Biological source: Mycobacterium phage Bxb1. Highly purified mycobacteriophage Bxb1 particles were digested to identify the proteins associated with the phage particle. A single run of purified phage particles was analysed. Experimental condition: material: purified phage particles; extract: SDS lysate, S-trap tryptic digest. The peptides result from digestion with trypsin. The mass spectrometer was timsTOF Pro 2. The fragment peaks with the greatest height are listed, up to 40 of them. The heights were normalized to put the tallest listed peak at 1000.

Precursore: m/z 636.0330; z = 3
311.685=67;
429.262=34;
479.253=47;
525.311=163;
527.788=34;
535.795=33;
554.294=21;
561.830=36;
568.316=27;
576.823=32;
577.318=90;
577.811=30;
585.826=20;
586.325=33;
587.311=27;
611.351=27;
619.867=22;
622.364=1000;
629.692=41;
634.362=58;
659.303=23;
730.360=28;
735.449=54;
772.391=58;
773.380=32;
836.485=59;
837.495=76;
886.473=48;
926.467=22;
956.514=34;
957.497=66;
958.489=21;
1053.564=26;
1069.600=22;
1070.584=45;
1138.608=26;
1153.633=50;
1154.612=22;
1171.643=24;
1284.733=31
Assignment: VKPFN[+0.9840]GELALTLPPGPVR 85%
Modified residues: deamidation on N5
Elemental formula: C89H144N22O24
Precursor error: +2.5 ppm
Matched intensity: 74%
Bonds covered: 8 of 17
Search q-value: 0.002
Protein: Minor tail protein (6, Q9B0B5)
Location: 41-58
Taxon: Mycobacterium phage
Observed mass: 1905.077 Da
Order taken from the database: V1-N5, G6-E7, P14-R18
Peaks accounted for:
y5: 525.311
y6: 622.364
y6++: 311.685
y7: 735.449
y8: 836.485
b5: 587.311
b7: 773.380
b8: 886.473
b9: 957.497
b9++: 479.253
b10: 1070.584
b10++: 535.795
b11: 1171.643
b11++: 586.325
b10-NH3: 1053.564
b11-H2O: 1153.633
b11-NH3: 1154.612
b11-H2O++: 577.318
b11-NH3++: 577.811
int. PFN[+0.9840]GEL: 659.303